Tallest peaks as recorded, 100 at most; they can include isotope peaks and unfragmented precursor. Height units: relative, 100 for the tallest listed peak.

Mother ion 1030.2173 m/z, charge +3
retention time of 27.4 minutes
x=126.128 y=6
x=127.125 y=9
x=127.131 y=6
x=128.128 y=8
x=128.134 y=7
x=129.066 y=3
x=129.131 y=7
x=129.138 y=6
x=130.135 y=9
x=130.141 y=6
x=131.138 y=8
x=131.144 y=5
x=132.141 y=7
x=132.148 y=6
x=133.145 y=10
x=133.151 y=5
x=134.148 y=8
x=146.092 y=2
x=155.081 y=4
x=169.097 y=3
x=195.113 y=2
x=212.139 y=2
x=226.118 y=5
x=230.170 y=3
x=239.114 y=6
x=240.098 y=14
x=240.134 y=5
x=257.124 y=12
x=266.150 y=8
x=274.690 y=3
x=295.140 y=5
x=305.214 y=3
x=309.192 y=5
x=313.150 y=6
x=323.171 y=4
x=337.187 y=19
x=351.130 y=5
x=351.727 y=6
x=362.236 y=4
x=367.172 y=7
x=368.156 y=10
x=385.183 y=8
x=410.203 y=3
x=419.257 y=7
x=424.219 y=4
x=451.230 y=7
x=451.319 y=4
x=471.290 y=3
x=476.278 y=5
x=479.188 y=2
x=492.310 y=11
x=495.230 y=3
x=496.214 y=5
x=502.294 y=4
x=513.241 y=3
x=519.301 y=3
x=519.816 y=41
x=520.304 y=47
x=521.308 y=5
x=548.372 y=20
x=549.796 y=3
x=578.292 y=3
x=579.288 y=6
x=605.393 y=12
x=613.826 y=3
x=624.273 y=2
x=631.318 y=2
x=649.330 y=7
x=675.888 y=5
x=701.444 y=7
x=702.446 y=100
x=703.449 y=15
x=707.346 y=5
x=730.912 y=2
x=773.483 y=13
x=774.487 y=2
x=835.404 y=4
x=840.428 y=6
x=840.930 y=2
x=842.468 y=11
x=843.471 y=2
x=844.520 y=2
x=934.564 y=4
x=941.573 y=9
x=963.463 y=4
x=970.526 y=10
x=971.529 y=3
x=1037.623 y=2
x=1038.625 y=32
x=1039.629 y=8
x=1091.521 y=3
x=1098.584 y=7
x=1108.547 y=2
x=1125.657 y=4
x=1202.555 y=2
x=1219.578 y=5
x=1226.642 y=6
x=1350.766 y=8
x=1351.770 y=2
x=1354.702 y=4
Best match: [+304.2071]-GGTPPQQQQQQQQPGASPPAAPGPK[+304.2071] (0.99)
Mods: a TMTpro tag on the N-terminus and a TMTpro tag on K25
Chemical formula: C121[13C]14H216N36[15N]4O42
Calculated monoisotopic mass: 3087.6347 Da
Mass error: -1.5 ppm
Matched intensity: 82%
Species: Rattus norvegicus
Measured neutral mass: 3087.630 Da
Identified fragments: 126.128 tag reporter; 127.125 tag reporter; 127.131 tag reporter; 128.128 tag reporter; 128.134 tag reporter; 129.066 internal GA; 129.131 tag reporter; 129.138 tag reporter; 130.135 tag reporter; 130.141 tag reporter; 131.138 tag reporter; 131.144 tag reporter; 132.141 tag reporter; 132.148 tag reporter; 133.145 tag reporter; 133.151 tag reporter; 134.148 tag reporter; 155.081 internal PG; 169.097 internal PA; 195.113 internal PP; 226.118 internal PQ; 240.134 internal PAA; 257.124 internal QQ; 266.150 internal PPA; 274.690 y_2++; 305.214 whole tag; 313.150 internal PGAS; 323.171 internal PPQ; 337.187 internal PPAA; 351.727 y_4++; 362.236 b_1+; 385.183 internal QQQ; 410.203 internal PGASP; 419.257 b_2+; 424.219 internal TPPQ; 451.230 internal PPQQ; 451.319 y_1+; 471.290 y_7++; 492.310 a_3+; 502.294 b_3-H2O+; 513.241 internal QQQQ; 519.816 y_8++; 520.304 b_3+; 521.308 b_3+ isotope; 548.372 y_2+; 579.288 internal PPQQQ; 605.393 y_3+; 675.888 y_12++; 702.446 y_4+; 703.449 y_4+ isotope; 707.346 internal PPQQQQ; 730.912 y_13-H2O++; 773.483 y_5+; 774.487 y_5+ isotope; 842.468 b_6+; 843.471 b_6+ isotope; 844.520 y_6+; 941.573 y_7+; 970.526 b_7+; 971.529 b_7+ isotope; 1038.625 y_8+; 1039.629 y_8+ isotope; 1098.584 b_8+; 1125.657 y_9+; 1226.642 b_9+; 1350.766 y_12+; 1351.770 y_12+ isotope; 1354.702 b_10+

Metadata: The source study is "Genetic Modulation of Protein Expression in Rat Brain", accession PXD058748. Biological source: Rattus norvegicus. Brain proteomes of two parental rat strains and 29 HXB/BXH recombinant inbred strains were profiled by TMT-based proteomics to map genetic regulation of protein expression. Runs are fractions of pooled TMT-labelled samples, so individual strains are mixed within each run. Sample conditions: material: whole brain. enzyme=trypsin. Acquired on Orbitrap Fusion with HCD.